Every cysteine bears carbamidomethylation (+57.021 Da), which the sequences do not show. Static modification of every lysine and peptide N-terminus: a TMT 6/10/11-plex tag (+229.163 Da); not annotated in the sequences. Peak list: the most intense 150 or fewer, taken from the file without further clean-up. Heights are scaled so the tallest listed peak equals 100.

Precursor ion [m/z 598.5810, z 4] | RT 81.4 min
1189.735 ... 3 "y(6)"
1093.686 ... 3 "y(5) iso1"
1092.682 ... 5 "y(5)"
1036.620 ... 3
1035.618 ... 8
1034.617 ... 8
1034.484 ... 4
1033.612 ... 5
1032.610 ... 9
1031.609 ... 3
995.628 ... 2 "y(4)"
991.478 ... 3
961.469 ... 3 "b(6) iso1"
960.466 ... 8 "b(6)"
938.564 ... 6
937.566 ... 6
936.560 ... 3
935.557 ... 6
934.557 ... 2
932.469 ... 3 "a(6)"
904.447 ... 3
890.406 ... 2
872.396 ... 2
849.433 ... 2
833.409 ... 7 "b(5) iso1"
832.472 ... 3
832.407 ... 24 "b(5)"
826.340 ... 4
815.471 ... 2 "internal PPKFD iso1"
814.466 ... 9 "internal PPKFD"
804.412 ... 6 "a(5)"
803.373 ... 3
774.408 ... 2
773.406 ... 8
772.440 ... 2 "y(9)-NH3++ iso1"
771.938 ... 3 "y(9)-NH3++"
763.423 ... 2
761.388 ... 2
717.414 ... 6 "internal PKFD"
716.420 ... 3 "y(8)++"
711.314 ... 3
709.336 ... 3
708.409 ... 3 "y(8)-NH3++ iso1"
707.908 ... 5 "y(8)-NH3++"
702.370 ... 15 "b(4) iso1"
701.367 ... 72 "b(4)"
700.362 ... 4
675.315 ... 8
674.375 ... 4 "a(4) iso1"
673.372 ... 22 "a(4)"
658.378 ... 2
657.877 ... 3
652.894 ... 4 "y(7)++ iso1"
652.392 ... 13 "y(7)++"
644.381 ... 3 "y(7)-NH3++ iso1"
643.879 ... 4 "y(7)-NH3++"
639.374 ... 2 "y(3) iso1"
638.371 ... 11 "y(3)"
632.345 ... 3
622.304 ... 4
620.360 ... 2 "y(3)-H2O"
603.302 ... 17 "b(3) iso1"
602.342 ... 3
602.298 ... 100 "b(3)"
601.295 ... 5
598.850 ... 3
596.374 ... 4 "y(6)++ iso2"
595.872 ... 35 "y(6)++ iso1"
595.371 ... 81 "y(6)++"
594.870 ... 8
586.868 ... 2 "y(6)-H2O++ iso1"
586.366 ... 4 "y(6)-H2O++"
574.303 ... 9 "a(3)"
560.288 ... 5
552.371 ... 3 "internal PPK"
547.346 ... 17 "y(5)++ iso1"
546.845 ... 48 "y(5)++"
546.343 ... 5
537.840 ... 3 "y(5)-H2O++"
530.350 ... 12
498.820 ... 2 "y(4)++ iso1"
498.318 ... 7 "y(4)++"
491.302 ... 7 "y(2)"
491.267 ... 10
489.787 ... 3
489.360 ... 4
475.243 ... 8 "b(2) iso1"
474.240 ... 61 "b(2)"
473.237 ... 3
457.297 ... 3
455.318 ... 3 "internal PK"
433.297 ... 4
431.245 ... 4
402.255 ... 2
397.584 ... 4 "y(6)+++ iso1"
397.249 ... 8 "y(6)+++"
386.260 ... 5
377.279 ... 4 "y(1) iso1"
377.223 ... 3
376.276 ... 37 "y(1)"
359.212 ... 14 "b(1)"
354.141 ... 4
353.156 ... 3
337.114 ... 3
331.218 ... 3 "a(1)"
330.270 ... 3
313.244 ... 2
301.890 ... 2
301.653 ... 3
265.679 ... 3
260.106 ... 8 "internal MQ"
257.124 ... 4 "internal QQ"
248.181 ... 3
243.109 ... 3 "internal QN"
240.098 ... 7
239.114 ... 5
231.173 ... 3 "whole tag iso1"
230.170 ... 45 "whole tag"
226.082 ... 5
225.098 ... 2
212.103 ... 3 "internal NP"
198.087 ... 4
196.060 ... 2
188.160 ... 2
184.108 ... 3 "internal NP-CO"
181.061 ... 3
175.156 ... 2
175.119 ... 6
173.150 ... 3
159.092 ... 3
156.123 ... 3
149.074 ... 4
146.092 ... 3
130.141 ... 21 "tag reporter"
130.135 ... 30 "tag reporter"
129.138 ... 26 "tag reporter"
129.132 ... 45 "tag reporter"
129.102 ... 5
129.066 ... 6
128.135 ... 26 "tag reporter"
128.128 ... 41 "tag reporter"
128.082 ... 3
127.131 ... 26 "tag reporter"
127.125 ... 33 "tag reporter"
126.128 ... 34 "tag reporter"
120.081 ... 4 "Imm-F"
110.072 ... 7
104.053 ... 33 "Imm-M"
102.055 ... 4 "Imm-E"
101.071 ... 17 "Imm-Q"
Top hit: EDQVMQQNPPKFDK (prob. 99%)
Formula: C97[13C]12H174N23[15N]3O31S
Error: +3.2 ppm
Residues the ladder does not order: none
Further peaks fit a co-eluting peptide: SNEDQSMGNWQIR, 3+, precursor 598.62. Ions: y(1) 175.119, b(2) 431.245, b(3) 560.288, y(4) 602.342, b(4) 675.315, y(6) 773.406, b(5) 803.373, b(6) 890.406, y(7) 904.447, y(8) 991.478

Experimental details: organism=Mus musculus. Recorded for this sample: material: heart; mixed conditions: sexes and strains or genotypes in one TMT set; fraction: 3. Digestion of the proteins employed trypsin. The instrument in this experiment was Q Exactive HF; ions were fragmented by HCD.